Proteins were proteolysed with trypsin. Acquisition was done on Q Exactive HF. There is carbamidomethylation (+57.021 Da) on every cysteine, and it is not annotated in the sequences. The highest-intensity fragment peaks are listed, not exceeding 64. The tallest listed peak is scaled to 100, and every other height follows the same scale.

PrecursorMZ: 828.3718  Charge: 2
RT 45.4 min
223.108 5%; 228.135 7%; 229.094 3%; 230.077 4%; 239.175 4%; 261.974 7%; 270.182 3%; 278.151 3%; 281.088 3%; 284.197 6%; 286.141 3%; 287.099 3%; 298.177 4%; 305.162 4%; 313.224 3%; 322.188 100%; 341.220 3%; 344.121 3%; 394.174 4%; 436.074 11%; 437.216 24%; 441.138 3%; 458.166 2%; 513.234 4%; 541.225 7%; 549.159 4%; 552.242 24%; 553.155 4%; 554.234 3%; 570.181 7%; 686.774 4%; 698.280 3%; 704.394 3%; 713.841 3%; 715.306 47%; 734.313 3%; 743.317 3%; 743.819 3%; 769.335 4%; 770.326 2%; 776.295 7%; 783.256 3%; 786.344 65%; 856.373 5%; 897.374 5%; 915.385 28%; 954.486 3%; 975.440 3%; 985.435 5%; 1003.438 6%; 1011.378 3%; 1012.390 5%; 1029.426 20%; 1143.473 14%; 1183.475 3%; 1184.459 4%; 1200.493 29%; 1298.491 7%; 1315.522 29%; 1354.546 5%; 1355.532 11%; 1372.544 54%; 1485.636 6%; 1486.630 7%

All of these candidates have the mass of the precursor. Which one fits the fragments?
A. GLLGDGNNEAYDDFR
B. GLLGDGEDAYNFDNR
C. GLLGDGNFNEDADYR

Which one? A, GLLGDGNNEAYDDFR. How many b and y ions does each candidate match? 16 for A, 9 for B and 10 for C.

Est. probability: 99%
Assignments: 229.094 -> internal NN | 230.077 -> internal GDG | 284.197 -> b3 | 286.141 -> internal LGD | 287.099 -> internal DGN | 305.162 -> y2-NH3 | 313.224 -> a4 | 322.188 -> y2 | 341.220 -> b4 | 344.121 -> internal GDGN | 437.216 -> y3 | 552.242 -> y4 | 686.774 -> y12++ | 698.280 -> y5-NH3 | 715.306 -> y5 | 734.313 -> y13-H2O++ | 743.317 -> y13++ | 743.819 -> y13++ M+1 | 786.344 -> y6 | 897.374 -> y7-H2O | 915.385 -> y7 | 1029.426 -> y8 | 1143.473 -> y9 | 1183.475 -> y10-NH3 | 1200.493 -> y10 | 1298.491 -> y11-NH3 | 1315.522 -> y11 | 1372.544 -> y12 | 1485.636 -> y13 | 1486.630 -> y13 M+1